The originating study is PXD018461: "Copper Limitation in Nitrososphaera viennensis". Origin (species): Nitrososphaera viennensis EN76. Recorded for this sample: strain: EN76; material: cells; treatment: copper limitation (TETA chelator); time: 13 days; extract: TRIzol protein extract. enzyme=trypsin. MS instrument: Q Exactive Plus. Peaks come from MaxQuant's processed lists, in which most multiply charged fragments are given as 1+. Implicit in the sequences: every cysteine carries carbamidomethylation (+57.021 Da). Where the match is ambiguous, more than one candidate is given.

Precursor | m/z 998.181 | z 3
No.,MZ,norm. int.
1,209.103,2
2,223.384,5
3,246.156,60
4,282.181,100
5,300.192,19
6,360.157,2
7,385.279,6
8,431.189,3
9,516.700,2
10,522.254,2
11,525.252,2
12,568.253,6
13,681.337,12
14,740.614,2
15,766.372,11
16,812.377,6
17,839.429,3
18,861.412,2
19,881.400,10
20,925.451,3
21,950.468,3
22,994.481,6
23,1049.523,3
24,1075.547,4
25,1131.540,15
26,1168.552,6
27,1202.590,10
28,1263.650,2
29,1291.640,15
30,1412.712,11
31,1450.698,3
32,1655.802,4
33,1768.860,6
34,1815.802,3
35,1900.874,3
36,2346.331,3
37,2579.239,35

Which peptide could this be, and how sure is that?
VTVLPFDAHLMIENPLAHIDEYIDAR [confident, 99%]

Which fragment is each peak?
ion	m/z
internal AH	209.103
y2	246.156
b3-18	282.181
b3	300.192
internal PFD	360.157
internal PFDA	431.189
internal PFDAH	568.253
internal PFDAHL	681.337
y6	766.372
b15^2+	839.429
y7	881.400
y16^2+	950.468
y8	994.481
y18^2+	1075.547
y9	1131.540
y10	1202.590
y12	1412.712
y14	1655.802